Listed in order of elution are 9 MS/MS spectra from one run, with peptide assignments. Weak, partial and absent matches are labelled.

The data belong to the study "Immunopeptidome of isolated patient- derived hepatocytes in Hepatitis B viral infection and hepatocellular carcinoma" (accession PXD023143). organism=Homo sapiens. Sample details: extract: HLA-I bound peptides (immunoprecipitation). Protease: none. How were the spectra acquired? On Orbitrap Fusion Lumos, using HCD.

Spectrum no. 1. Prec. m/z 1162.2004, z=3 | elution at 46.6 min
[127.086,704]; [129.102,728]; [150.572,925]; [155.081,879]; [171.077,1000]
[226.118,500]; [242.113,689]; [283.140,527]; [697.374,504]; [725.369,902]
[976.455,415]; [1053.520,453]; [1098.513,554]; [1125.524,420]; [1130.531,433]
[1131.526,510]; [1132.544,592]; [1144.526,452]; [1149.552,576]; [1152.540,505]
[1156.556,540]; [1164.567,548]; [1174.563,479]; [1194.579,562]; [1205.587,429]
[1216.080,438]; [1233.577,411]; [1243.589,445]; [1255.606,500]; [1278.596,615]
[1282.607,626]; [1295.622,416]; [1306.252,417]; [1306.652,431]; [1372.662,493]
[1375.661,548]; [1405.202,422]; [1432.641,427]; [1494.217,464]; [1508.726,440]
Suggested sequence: no confident match

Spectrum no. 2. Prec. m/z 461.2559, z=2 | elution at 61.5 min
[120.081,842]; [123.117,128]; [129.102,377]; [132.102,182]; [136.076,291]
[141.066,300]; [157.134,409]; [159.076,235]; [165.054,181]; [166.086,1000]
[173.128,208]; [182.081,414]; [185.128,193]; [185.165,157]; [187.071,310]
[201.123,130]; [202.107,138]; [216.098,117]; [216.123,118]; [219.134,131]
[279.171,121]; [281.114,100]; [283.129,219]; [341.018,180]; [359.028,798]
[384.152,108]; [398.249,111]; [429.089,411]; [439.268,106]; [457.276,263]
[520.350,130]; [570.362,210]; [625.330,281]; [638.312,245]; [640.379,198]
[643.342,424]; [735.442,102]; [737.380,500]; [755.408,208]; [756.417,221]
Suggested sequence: ADSQKLLF
Estimated confidence: medium
Could also be: ASQDKILF (very low); ALSKGGELF (very low)
More than one sequence is compatible with the scan.
Peaks accounted for (top candidate): 120.081 [imm. F], 159.076 [a2], 166.086 [y1], 187.071 [b2], 279.171 [y2], 384.152 [b4-H2O], 457.276 [int. SQKL], 520.350 [y4], 625.330 [b6-H2O], 643.342 [b6], 735.442 [y6]

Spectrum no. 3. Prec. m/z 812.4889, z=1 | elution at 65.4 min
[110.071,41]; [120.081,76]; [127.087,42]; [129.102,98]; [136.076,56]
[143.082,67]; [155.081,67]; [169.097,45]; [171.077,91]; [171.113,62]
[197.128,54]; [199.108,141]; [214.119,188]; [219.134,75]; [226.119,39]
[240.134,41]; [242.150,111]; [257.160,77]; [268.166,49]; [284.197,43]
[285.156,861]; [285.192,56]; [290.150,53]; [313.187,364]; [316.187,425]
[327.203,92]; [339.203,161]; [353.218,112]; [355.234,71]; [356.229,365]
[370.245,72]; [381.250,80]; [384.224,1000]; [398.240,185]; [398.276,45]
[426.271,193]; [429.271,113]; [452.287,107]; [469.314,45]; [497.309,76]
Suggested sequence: AAAAVIPTV
Estimated confidence: fairly high
Could also be: none
Protein match: RNA-binding protein 47 (RBM47, A0AV96) | Organism: Homo sapiens
Peaks accounted for: 143.082 [b2], 171.113 [int. AV], 199.108 [int. PT], 214.119 [b3], 219.134 [y2], 242.150 [int. AAV], 257.160 [a4], 284.197 [int. AVI], 285.156 [b4], 313.187 [int. AAAV], 316.187 [y3], 355.234 [int. AAVI], 356.229 [a5], 381.250 [int. AVIP], 384.224 [b5], 429.271 [y4], 469.314 [a6], 497.309 [b6]

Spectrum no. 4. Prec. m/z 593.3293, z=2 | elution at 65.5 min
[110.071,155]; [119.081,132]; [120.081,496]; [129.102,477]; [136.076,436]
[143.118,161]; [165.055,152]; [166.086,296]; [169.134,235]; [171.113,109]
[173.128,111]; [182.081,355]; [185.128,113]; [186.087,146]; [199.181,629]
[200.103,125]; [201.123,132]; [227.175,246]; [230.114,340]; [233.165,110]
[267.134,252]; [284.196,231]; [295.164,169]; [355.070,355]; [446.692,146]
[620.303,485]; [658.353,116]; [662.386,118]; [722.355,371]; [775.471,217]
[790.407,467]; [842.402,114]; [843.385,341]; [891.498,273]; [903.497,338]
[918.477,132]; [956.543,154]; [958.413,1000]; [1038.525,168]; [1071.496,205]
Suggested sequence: TQYSKVLALY
Estimated confidence: low
Could also be: none
Peaks accounted for: 136.076 [imm. Y], 182.081 [y1], 230.114 [b2], 295.164 [y2], 775.471 [y7-H2O], 891.498 [b8], 956.543 [y8]

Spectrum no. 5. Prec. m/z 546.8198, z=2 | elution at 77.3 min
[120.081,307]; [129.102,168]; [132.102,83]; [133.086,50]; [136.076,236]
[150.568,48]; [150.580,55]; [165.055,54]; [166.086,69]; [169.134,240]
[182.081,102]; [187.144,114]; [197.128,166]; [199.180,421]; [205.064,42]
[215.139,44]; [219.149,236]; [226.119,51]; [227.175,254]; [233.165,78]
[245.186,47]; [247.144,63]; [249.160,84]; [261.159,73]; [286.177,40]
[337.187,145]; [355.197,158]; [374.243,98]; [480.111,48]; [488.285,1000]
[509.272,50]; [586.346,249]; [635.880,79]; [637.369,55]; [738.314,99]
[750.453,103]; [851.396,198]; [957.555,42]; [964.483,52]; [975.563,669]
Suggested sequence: not identified

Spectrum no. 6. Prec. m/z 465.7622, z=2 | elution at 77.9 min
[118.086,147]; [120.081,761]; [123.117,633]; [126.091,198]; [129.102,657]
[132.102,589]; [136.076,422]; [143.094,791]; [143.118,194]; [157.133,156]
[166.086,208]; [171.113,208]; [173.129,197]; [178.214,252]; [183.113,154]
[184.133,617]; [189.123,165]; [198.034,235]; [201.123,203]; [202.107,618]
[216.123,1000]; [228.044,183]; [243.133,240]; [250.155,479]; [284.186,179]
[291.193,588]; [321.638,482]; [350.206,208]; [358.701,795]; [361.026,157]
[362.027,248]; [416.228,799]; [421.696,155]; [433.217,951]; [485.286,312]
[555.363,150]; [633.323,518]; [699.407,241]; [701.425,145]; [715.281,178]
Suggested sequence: no confident match

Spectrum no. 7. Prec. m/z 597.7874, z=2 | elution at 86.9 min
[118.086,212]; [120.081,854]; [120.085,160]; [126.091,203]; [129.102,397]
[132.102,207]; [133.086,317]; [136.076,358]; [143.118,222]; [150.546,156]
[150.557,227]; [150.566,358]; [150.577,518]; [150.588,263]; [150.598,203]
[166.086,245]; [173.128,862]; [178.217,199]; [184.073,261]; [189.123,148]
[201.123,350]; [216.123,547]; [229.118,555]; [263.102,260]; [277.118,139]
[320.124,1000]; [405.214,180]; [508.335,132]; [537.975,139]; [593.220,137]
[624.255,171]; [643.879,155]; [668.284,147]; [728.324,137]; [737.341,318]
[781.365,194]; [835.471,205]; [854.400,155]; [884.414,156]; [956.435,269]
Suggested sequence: no confident match

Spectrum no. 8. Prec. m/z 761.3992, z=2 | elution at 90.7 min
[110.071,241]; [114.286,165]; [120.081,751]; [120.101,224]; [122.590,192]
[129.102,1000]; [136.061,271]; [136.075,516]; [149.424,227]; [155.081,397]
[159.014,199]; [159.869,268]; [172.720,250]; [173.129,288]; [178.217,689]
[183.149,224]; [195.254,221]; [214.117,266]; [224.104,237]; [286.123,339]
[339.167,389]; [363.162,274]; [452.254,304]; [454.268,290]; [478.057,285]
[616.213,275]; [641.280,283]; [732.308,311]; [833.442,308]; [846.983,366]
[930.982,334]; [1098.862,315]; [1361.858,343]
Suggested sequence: none found

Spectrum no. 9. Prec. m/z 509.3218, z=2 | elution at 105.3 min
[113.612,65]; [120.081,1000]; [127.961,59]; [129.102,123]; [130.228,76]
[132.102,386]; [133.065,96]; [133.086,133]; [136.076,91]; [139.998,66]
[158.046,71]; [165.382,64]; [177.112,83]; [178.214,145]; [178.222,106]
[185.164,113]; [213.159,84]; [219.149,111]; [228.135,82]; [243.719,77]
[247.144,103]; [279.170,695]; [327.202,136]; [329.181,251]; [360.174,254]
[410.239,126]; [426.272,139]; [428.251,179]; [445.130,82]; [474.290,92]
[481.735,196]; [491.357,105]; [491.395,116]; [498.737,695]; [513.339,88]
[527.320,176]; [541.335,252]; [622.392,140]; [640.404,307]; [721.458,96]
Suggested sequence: NITVIVVFL
Estimated confidence: medium
Could also be: VLTNLVVFL (very low)
More than one sequence is compatible with the scan.
Peaks accounted for (top candidate): 120.081 [imm. F], 132.102 [y1], 185.164 [int. VI-CO], 213.159 [int. VI], 219.149 [int. VF-CO], 228.135 [b2], 247.144 [int. VF], 279.170 [y2], 329.181 [b3], 410.239 [b4-H2O], 428.251 [b4], 513.339 [a5], 541.335 [b5], 622.392 [b6-H2O], 640.404 [b6], 721.458 [b7-H2O]